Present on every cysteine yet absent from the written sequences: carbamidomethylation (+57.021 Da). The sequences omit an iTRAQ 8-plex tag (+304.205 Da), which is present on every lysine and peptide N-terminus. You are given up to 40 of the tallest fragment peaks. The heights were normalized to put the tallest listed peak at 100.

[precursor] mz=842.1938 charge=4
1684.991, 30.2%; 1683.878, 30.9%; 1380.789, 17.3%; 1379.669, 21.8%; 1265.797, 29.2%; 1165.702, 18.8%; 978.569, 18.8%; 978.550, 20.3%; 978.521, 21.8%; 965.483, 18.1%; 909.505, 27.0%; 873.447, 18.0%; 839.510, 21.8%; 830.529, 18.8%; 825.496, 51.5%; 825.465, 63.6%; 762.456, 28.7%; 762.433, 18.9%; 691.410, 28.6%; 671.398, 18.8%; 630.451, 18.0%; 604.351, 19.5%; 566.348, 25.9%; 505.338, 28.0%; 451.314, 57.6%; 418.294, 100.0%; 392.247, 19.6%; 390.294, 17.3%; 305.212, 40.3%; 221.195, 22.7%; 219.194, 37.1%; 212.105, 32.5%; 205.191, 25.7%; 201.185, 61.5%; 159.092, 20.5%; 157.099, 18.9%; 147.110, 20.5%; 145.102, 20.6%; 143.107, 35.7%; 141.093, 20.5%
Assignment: SIWAFGPDATGPNILVDDTLPSEVDK
Assignment confidence: high
Elemental formula: C138[13C]14H237N35[15N]2O48
Explained intensity: 25%
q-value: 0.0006
From protein: 116 kDa U5 small nuclear ribonucleoprotein component (EFTUD2, A0ABI7WSW4)
Position in protein: 740-765
Protein's organism: Felis catus
Order not fixed by the main ion series: G6-L20, P21-V24
Identified fragments:
- 159.092: Imm-W
- 305.212: cleaved tag
- 392.247: b1
- 451.314: y1
- 505.338: b2
- 566.348: y2
- 691.410: b3
- 762.456: b4
- 909.505: b5
- 978.550: y6

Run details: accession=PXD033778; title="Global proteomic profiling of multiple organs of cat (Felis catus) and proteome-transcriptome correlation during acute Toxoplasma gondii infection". The sample was taken from Felis catus. Protease used: trypsin. Spectra were acquired on TripleTOF 5600.